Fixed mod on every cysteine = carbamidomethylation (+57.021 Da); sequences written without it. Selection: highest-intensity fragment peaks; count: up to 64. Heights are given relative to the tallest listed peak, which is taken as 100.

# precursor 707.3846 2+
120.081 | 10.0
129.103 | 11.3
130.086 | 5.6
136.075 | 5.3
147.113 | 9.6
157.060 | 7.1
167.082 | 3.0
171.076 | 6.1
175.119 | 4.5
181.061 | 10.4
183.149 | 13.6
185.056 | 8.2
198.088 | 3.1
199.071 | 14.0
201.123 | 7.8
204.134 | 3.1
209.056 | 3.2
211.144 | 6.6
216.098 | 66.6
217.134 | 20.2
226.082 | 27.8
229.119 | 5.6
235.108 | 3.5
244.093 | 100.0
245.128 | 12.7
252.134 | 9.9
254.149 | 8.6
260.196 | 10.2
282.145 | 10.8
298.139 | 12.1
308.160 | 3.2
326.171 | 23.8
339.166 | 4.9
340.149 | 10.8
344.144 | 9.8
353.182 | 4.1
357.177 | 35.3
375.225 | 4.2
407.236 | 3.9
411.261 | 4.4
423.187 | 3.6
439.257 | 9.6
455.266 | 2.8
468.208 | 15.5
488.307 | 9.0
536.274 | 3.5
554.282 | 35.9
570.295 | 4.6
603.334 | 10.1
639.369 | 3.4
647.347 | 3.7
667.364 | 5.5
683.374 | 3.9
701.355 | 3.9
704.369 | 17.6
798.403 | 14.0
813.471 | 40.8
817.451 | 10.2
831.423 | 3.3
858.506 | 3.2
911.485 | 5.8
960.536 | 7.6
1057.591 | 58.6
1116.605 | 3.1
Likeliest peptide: NEIPFPIN(+0.98)LDIK 0.99
PTMs: deamidation on N8; Chemical formula: C66H104N14O20; Cleavages seen: 9 of 11; Precursor neutral mass: 1412.755 Da; Stretches of unproven order: N1-E2, P6-I7
Peak annotations:
120.081 | 10.0 immonium F
129.103 | 11.3 y1-H2O
130.086 | 5.6 y1-NH3
136.075 | 5.3 none
147.113 | 9.6 y1
157.060 | 7.1 none
167.082 | 3.0 none
171.076 | 6.1 none
175.119 | 4.5 none
181.061 | 10.4 none
183.149 | 13.6 IP-CO internal
185.056 | 8.2 none
198.088 | 3.1 none
199.071 | 14.0 none
201.123 | 7.8 IN(+0.98)-CO internal
204.134 | 3.1 none
209.056 | 3.2 none
211.144 | 6.6 IP internal
216.098 | 66.6 a2
217.134 | 20.2 PF-CO internal
226.082 | 27.8 b2-H2O
229.119 | 5.6 IN(+0.98) internal
235.108 | 3.5 none
244.093 | 100.0 b2
245.128 | 12.7 PF internal
252.134 | 9.9 none
254.149 | 8.6 none
260.196 | 10.2 y2
282.145 | 10.8 none
298.139 | 12.1 none
308.160 | 3.2 none
326.171 | 23.8 PIN(+0.98) internal
339.166 | 4.9 b3-H2O
340.149 | 10.8 b3-NH3
344.144 | 9.8 N(+0.98)LD internal
353.182 | 4.1 none
357.177 | 35.3 b3
375.225 | 4.2 y3
407.236 | 3.9 y7++
411.261 | 4.4 none
423.187 | 3.6 none
439.257 | 9.6 PIN(+0.98)L internal
455.266 | 2.8 IPFP internal
468.208 | 15.5 none
488.307 | 9.0 y4
536.274 | 3.5 none
554.282 | 35.9 PIN(+0.98)LD internal
570.295 | 4.6 PFPIN(+0.98) internal
603.334 | 10.1 y5
639.369 | 3.4 none
647.347 | 3.7 none
667.364 | 5.5 PIN(+0.98)LDI internal
683.374 | 3.9 PFPIN(+0.98)L internal
701.355 | 3.9 none
704.369 | 17.6 none
798.403 | 14.0 none
813.471 | 40.8 y7
817.451 | 10.2 none
831.423 | 3.3 none
858.506 | 3.2 none
911.485 | 5.8 none
960.536 | 7.6 y8
1057.591 | 58.6 y9
1116.605 | 3.1 none

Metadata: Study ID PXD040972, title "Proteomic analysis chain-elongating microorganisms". The proteins had been digested by trypsin. MS instrument: Q Exactive | fragmentation: HCD.